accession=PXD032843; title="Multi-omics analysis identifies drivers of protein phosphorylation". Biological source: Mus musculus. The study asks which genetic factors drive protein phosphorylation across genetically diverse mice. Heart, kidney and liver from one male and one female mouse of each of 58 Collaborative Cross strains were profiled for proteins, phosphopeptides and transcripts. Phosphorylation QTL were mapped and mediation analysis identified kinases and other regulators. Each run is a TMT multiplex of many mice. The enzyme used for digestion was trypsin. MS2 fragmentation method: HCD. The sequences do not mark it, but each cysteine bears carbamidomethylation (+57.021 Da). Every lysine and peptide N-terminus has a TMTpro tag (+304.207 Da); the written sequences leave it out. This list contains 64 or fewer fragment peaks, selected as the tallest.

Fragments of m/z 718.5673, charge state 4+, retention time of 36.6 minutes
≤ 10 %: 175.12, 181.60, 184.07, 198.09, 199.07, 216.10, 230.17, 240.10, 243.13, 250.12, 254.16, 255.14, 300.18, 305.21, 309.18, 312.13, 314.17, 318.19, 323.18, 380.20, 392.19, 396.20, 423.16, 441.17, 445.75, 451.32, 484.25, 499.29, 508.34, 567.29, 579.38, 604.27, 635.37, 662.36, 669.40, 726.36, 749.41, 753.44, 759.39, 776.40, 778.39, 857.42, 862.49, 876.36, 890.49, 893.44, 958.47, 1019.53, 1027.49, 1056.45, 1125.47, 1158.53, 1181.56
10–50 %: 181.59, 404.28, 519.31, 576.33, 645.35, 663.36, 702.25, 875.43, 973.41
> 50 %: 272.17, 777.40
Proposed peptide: VDGSNLEGGSQQGPST[Phospho]PPNT[Phospho]PDPR (high) / VDGSNLEGGSQQGPS[Phospho]TPPNT[Phospho]PDPR (very low)
Modifications: phosphorylation on T16 and phosphorylation on T20; Elemental formula: C106[13C]7H182N32[15N]2O49P2; Precursor mass error: -1.6 ppm; Share of listed intensity explained: 71%; Protein: Myozenin-2 (Myoz2, Q9JJW5); Protein's organism: Mus musculus
Explained peaks (top candidate):
y1	175.12
y2	272.17
y4	484.25
y7	876.36
y8	973.41
b1	404.28
b2	519.31
b3	576.33
b4	663.36
b5	777.40
b6	890.49
b7	1019.53
y2-H2O	254.16
y2-NH3	255.14
y5-H3PO4	567.29
y7-H3PO4	778.39
y8-H3PO4	875.43
y9-H3PO4	1056.45
b4-H2O	645.35
b5-H2O	759.39
a4	635.37
a5	749.41
a6	862.49
int. SQ-H2O	198.09
int. SQ	216.10
int. LE	243.13
int. PPNT[Phospho]PD	702.25
cleaved tag	305.21